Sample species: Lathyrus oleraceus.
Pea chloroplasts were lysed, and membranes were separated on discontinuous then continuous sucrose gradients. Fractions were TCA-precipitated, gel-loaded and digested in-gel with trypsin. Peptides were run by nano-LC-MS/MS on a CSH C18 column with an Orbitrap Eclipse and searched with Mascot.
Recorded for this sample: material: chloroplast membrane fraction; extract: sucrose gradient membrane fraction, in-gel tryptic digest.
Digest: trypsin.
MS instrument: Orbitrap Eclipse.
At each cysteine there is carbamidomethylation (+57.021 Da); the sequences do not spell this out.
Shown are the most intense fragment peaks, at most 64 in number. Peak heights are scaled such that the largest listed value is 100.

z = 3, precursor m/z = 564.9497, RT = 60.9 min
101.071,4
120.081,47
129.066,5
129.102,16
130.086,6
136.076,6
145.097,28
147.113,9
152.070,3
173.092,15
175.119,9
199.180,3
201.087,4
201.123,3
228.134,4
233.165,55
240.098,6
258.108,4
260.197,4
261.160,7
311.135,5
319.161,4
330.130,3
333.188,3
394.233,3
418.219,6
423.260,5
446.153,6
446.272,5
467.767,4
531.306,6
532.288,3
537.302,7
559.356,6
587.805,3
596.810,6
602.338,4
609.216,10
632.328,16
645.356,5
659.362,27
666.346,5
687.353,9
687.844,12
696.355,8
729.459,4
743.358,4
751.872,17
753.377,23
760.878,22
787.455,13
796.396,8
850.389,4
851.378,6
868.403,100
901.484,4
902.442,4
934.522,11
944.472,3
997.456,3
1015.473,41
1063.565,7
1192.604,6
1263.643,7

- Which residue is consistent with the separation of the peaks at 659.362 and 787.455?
  The observed gap, 128.093, agrees with the residue mass of lysine (K), 128.095.

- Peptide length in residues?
  Peptide length = 15 residues.

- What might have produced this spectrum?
  TAEQAEEFKGALGWR (secure, 99%)

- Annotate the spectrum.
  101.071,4 [imm. Q]
120.081,47 [imm. F]
129.066,5 [internal GA]
129.102,16 [unassigned]
130.086,6 [unassigned]
136.076,6 [unassigned]
145.097,28 [a2]
147.113,9 [unassigned]
152.070,3 [unassigned]
173.092,15 [b2]
175.119,9 [y1]
199.180,3 [unassigned]
201.087,4 [internal AE]
201.123,3 [unassigned]
228.134,4 [unassigned]
233.165,55 [unassigned]
240.098,6 [internal EQ-H2O]
258.108,4 [internal EQ]
260.197,4 [unassigned]
261.160,7 [unassigned]
311.135,5 [unassigned]
319.161,4 [unassigned]
330.130,3 [internal AEE]
333.188,3 [unassigned]
394.233,3 [y7²⁺]
418.219,6 [y3]
423.260,5 [unassigned]
446.153,6 [unassigned]
446.272,5 [unassigned]
467.767,4 [y8²⁺]
531.306,6 [y4]
532.288,3 [y9²⁺]
537.302,7 [unassigned]
559.356,6 [unassigned]
587.805,3 [y10-H2O²⁺]
596.810,6 [y10²⁺]
602.338,4 [y5]
609.216,10 [unassigned]
632.328,16 [y11²⁺]
645.356,5 [unassigned]
659.362,27 [y6]
666.346,5 [unassigned]
687.353,9 [y12-H2O²⁺]
687.844,12 [y12-NH3²⁺]
696.355,8 [y12²⁺]
729.459,4 [unassigned]
743.358,4 [unassigned]
751.872,17 [y13-H2O²⁺]
753.377,23 [unassigned]
760.878,22 [y13²⁺]
787.455,13 [y7]
796.396,8 [y14²⁺]
850.389,4 [unassigned]
851.378,6 [unassigned]
868.403,100 [unassigned]
901.484,4 [unassigned]
902.442,4 [unassigned]
934.522,11 [y8]
944.472,3 [unassigned]
997.456,3 [unassigned]
1015.473,41 [unassigned]
1063.565,7 [y9]
1192.604,6 [y10]
1263.643,7 [y11]
Probably mixed in: LFDSENYLK, 2+, precursor 564.78. Ions: y1 147.113, y2 260.197, b2 261.160, y3 423.260, y4 537.302, y5 666.346, y6 753.377, y7 868.403, y8 1015.473